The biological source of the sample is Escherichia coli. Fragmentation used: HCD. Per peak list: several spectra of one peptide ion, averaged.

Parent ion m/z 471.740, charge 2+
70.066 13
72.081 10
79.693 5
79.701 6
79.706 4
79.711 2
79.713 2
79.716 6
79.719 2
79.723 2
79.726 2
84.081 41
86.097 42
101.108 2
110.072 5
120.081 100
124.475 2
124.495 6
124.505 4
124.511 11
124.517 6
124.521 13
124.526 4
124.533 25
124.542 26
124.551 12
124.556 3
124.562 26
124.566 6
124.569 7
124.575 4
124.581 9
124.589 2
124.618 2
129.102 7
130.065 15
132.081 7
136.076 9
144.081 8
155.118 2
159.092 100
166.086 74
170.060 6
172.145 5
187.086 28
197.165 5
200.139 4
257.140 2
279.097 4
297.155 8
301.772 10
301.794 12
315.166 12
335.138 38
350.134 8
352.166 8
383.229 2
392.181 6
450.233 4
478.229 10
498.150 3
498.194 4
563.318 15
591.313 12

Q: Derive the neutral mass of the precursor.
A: Using (m/z − 1.00728) × 2, the mass is 941.465 Da.

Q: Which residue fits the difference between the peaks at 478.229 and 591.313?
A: The residue mass of leucine or isoleucine (L/I) is 113.084, which matches the gap of 113.084.

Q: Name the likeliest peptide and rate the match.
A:
- KADYIWF [very strong]

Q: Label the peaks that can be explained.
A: 84.081 is Imm-K-NH3; 86.097 is Imm-L/I; 101.108 is a1; 120.081 is Imm-F; 136.076 is Imm-Y; 159.092 is Imm-W; 166.086 is y1; 172.145 is a2; 200.139 is b2; 279.097 is int DY; 297.155 is b3-H2O; 315.166 is b3; 350.134 is int ADY; 352.166 is y2; 392.181 is int DYI; 450.233 is a4; 478.229 is b4; 563.318 is a5; 591.313 is b5

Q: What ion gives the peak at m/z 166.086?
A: The ion y1 gives the peak at m/z 166.086; it corresponds to the last residue (F), charge 1+.